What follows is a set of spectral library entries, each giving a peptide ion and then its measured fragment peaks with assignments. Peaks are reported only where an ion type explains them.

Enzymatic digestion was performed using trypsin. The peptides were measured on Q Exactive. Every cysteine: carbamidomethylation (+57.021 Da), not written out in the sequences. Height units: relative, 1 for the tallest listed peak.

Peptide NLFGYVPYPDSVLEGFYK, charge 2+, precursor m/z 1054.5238
200.139 0.41 a2
228.134 0.38 b2
310.177 0.06 y2
318.181 0.07 internal LFG
368.161 0.34 internal FGY
375.203 0.36 b3
432.223 0.17 b4
514.268 0.16 y4
567.292 0.19 a5
578.259 0.23 b5-NH3
595.286 0.21 b5
694.353 0.08 b6
756.390 0.22 y6
942.488 0.17 y8
1154.572 0.42 y10
1414.689 0.97 y12
1415.694 1.00 y12 isotope
1513.773 0.20 y13
Certainty: 99%